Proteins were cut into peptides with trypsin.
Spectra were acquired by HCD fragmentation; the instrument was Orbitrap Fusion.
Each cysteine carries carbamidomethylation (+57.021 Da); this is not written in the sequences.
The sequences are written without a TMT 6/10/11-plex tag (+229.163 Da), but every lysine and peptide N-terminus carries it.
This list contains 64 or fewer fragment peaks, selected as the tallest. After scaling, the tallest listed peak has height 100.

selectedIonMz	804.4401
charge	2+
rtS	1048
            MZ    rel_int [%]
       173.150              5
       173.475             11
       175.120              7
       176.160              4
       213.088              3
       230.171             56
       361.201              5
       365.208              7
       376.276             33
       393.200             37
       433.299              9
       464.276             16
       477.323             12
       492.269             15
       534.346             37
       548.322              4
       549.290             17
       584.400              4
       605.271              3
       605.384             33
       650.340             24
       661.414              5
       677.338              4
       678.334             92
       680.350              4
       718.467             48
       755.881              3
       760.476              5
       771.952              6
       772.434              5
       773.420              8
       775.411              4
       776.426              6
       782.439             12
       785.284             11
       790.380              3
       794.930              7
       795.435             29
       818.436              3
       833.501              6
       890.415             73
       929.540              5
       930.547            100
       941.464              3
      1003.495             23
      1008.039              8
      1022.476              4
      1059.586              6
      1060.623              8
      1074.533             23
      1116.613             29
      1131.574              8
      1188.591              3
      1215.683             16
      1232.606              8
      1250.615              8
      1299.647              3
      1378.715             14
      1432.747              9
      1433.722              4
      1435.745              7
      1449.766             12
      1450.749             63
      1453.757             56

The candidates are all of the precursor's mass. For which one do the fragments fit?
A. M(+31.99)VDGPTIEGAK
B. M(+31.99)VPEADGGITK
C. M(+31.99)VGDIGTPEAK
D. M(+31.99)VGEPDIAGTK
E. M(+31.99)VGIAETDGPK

Answer: D
Matching b and y ions: 6 for A, 8 for B, 8 for C, 18 for D and 8 for E.

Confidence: 0.90
Peak assignments: 930.547 y7+ | 678.334 b4+ | 890.415 b6+ | 230.171 cleaved tag | 718.467 y5+ | 393.200 b1+ | 534.346 y3+ | 605.384 y4+ | 376.276 y1+ | 795.435 precursor-H2O++ | 1116.613 y9+ | 650.340 a4+ | 1003.495 b7+ | 1074.533 b8+ | 549.290 b3+ | 1215.683 y10+ | 464.276 a2+ | 492.269 b2+ | 477.323 y2+ | 1232.606 b10+ | 365.208 a1+ | 1059.586 y8+ | 833.501 y6+ | 213.088 PD internal